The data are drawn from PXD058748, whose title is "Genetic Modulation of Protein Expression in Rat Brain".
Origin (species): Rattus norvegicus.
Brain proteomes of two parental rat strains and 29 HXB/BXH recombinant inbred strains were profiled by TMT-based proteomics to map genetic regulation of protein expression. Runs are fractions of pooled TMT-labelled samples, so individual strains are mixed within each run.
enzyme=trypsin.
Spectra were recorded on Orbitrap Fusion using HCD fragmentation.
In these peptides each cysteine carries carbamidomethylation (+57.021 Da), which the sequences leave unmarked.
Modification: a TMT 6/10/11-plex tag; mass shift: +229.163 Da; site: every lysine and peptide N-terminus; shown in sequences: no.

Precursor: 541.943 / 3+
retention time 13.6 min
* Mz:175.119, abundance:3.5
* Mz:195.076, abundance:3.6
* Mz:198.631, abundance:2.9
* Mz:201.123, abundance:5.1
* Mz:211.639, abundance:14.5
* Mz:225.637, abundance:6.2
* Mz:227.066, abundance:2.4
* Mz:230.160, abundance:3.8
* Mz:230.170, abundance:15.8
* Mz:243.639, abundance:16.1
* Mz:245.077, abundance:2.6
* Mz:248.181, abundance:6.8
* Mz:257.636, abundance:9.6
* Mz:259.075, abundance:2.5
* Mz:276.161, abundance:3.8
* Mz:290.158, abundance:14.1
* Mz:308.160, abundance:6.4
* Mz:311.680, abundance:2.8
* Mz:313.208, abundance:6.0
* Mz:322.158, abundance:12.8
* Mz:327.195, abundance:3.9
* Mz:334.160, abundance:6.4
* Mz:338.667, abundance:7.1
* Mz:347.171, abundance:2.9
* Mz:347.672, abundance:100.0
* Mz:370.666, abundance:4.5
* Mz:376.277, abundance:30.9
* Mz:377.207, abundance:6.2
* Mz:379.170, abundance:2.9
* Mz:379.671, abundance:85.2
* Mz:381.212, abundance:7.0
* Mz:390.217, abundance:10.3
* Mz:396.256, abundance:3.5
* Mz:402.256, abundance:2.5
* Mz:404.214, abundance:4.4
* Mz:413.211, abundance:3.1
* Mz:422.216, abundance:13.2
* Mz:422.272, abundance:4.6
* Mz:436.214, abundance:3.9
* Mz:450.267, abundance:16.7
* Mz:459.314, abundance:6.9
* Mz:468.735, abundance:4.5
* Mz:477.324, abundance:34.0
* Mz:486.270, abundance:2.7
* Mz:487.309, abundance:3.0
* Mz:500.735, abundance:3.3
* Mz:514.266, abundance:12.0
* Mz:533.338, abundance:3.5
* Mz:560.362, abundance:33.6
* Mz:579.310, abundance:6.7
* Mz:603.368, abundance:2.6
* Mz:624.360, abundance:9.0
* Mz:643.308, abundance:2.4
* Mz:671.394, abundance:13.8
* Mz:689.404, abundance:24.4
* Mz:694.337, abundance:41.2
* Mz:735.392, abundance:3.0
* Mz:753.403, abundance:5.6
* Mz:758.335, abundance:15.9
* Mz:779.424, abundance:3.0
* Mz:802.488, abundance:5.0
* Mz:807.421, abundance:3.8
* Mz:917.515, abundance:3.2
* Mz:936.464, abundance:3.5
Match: M(ox)HEDIEM(ox)TK, almost certain, 99%
Calculated mass: 1622.8050 Da | Share of listed intensity explained: 57% | Residues whose order the peaks leave open: none
Annotated peaks: 230.160 [y2-18^2+] | 230.170 [whole tag] | 257.636 [b2^2+] | 322.158 [b3^2+] | 370.666 [b4-18^2+] | 376.277 [y1] | 377.207 [b1] | 379.671 [b4^2+] | 436.214 [b5^2+] | 450.267 [b2-64] | 459.314 [y2-18] | 477.324 [y2] | 486.270 [a2] | 500.735 [b6^2+] | 514.266 [b2] | 560.362 [y3-64] | 579.310 [b3-64] | 624.360 [y3] | 643.308 [b3] | 689.404 [y4-64] | 694.337 [b4-64] | 735.392 [y4-18] | 753.403 [y4] | 758.335 [b4] | 802.488 [y5-64] | 807.421 [b5-64] | 917.515 [y6-64] | 936.464 [b6-64]